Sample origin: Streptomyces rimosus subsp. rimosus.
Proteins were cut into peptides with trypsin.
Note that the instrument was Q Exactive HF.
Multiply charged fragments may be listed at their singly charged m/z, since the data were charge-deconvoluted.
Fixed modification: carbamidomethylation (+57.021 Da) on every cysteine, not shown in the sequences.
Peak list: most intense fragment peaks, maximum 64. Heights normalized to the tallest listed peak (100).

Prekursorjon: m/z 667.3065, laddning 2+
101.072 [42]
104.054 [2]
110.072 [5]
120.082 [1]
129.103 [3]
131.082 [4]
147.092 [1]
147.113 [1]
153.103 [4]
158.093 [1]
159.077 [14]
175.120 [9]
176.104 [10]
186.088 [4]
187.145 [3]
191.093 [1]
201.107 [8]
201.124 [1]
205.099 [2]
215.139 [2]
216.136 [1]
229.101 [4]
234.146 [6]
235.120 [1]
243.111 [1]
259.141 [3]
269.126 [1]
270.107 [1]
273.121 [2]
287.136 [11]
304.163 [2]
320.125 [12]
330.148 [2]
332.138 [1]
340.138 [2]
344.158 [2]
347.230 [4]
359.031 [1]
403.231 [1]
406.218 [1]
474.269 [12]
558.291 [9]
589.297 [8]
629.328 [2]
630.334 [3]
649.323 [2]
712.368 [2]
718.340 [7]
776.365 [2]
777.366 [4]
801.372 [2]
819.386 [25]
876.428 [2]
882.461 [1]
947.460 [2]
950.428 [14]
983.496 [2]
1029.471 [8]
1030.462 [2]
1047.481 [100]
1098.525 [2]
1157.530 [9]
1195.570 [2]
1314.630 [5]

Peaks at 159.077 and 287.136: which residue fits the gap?
The peaks are 128.059 apart, matching glutamine (Q) with residue mass 128.059.

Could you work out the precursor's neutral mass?
Taking the proton mass 1.00728 off the m/z and then multiplying by 2 gives 1332.598 Da.

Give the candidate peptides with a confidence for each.
TGQPMTEDAVER
Estimated confidence: 99%

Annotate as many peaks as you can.
ion	m/z
immonium Q	101.072
immonium M	104.054
a2	131.082
y1-NH3	158.093
b2	159.077
y1	175.120
int. GQ	186.088
int. PM-CO	201.107
int. PM	229.101
a3	259.141
b3-H2O	269.126
b3-NH3	270.107
b3	287.136
y2	304.163
int. PMT	330.148
y3	403.231
y4	474.269
y5	589.297
y6	718.340
y7-H2O	801.372
y7	819.386
y8	950.428
y9-H2O	1029.471
b10	1030.462
y9	1047.481
y10-H2O	1157.530

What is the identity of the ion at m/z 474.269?
mz=474.269; ion=y4; description=the last 4 residues (AVER), charge 1+

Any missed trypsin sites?
The peptide contains none.

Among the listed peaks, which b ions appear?
b2, b3 and b10.

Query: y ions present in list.
y1, y2, y3, y4, y5, y6, y7, y8 and y9.